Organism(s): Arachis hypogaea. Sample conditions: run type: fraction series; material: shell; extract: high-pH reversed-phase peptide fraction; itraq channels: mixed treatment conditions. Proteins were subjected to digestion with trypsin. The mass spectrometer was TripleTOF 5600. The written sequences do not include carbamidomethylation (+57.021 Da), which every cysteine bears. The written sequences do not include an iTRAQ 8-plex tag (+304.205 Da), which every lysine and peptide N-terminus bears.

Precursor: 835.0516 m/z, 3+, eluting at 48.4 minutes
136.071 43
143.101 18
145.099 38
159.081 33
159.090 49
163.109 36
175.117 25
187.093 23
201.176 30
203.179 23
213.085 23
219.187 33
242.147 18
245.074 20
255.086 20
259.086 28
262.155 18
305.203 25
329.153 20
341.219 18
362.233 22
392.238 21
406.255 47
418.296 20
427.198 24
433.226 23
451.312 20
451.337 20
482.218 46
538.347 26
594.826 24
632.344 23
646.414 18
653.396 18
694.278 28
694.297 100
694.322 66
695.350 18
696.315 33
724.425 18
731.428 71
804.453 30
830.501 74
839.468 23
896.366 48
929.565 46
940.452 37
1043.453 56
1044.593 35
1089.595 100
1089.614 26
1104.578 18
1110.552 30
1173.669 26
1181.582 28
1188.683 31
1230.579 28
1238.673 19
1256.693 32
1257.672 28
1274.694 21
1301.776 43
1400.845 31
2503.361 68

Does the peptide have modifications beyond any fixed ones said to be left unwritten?
No modifications to list.

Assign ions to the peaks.
175.117 y1+ +R | 482.218 y3+ +FC | 694.297 y5+ +PD | 896.366 y7+ +SD | 406.255 b1+ +T | 632.344 b3+ +PE | 731.428 b4+ +V | 830.501 b5+ +V | 929.565 b6+ +V | 1044.593 b7+ +D | 1274.694 b9+ +ET | 159.090 immonium W

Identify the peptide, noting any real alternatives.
{"TPEVVVDETWFSDPDFCR": "99%"}